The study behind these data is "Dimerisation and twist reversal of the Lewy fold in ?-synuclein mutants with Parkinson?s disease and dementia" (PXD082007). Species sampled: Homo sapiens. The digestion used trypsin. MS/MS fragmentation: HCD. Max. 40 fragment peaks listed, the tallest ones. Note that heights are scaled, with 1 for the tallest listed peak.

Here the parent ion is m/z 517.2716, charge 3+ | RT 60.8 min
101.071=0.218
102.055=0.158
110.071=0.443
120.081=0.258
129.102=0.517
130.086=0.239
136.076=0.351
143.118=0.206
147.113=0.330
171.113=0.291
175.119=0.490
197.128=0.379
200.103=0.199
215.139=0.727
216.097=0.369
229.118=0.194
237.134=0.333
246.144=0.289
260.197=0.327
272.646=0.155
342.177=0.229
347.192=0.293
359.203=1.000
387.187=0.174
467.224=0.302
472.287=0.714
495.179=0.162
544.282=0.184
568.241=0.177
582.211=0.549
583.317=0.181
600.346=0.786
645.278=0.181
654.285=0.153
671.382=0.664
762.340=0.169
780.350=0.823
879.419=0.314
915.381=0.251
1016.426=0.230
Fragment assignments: 101.071 imm. Q | 102.055 imm. E | 110.071 imm. H | 143.118 internal VA-28 | 171.113 internal VA | 175.119 y1 | 200.103 internal AQ | 237.134 b2 | 342.177 y3-17 | 359.203 y3 | 387.187 internal TDVA | 467.224 b4 | 472.287 y4 | 583.317 y5-17 | 600.346 y5 | 671.382 y6 | 762.340 b7-18 | 780.350 b7 | 879.419 b8
Likeliest peptide: VHTEPTDVAQLPSR
Assignment confidence: confident
Mods: none; Cleavages seen: 8 of 13; Source protein: Twinfilin-2 (TWF2, Q6IBS0); Protein positions: 215-228